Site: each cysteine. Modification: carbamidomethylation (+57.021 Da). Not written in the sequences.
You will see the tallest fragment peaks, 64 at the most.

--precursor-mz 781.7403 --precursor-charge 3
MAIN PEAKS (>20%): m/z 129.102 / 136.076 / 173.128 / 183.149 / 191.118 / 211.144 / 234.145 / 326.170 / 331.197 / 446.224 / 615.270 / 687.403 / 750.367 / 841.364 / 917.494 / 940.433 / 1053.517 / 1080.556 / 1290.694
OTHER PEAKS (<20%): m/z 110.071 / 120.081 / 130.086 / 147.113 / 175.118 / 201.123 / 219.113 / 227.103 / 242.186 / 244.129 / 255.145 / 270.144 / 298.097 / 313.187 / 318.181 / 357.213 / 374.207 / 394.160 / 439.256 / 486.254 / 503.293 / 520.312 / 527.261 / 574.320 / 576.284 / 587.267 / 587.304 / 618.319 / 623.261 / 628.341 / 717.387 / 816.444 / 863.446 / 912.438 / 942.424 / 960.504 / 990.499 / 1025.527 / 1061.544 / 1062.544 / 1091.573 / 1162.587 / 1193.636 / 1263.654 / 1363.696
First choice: AFVCHPEVLPIYTELKDPSK (prob. 99%)
Modifications: only the fixed ones
Chemical formula: C108H167N25O31S
Backbone bonds with an ion: 16 of 19
Observed mass: 2342.199 Da
Annotated peaks:
* 110.071 = imm H
* 120.081 = imm F
* 129.102 = y1-H2O
* 130.086 = y1-NH3
* 136.076 = imm Y
* 147.113 = y1
* 183.149 = int LP-CO
* 191.118 = a2
* 211.144 = int LP
* 219.113 = b2
* 227.103 = int PE
* 234.145 = y2
* 242.186 = int LK
* 244.129 = int KD
* 298.097 = int CH
* 313.187 = y3-H2O
* 318.181 = b3
* 326.170 = int PEV
* 331.197 = y3
* 357.213 = int LKD
* 374.207 = int PIY
* 394.160 = int YTE
* 439.256 = int PEVL
* 446.224 = y4
* 486.254 = int ELKD
* 527.261 = b9^2
* 574.320 = y5
* 615.270 = b5
* 687.403 = y6
* 816.444 = y7
* 841.364 = b7
* 912.438 = a8
* 917.494 = y8
* 940.433 = b8
* 1025.527 = a9
* 1053.517 = b9
* 1062.544 = y9-H2O
* 1080.556 = y9
* 1193.636 = y10
* 1263.654 = b11
* 1290.694 = y11

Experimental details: Organism: Homo sapiens. Proteins from tissues or cells fractionated by SDS-PAGE (gel bands) or tryptic peptides fractionated by basic pH reversed-phase chromatography; fractions analysed by LC-MS/MS on LTQ Orbitrap Velos or Elite with high-resolution MS and MS/MS. Conditions of this sample: clinical group: histologically normal; time: adult; material: frontal cortex; extract: basic reversed-phase peptide fractionation; method: basic reversed-phase fractionation, LTQ Orbitrap Elite; fraction: 18. The fragments were produced by HCD.